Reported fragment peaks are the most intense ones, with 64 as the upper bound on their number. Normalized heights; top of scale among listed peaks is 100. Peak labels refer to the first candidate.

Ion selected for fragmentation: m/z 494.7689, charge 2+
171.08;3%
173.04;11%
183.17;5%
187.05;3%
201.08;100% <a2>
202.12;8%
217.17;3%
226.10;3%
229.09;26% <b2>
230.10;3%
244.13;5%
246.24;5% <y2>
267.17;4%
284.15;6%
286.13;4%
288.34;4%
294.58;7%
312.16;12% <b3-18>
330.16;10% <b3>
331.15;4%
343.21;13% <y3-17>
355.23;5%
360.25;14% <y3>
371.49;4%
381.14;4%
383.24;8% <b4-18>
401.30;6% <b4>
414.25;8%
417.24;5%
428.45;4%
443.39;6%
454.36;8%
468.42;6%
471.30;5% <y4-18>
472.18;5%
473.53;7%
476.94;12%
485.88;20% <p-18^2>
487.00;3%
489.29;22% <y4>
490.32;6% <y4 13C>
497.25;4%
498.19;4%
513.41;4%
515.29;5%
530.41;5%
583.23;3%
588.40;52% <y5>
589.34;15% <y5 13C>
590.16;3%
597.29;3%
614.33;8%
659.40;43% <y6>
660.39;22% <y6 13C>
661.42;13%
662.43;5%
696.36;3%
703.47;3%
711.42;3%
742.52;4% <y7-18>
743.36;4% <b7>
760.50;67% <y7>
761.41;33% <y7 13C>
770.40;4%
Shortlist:
#1 DLTAVENVK | 99%
Modifications: none
Chemical formula: C42H73N11O16
Theoretical neutral mass: 987.5237 Da
Explained intensity: 69%
Backbone bonds with an ion: 6 of 8
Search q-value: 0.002
Order taken from the database: D1-L2, V8-K9

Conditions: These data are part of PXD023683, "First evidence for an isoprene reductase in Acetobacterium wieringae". Sample conditions: organism: enrichment culture (Acetobacterium wieringae and Comamonas sp.); material: cells; medium: H2/bicarbonate minimal medium; treatment: isoprene; time: 10 days. Proteins were subjected to digestion with trypsin. The fragmentation method was HCD, and the measurements were made on Orbitrap Fusion Lumos. Fragment m/z values are accurate only to about 0.5.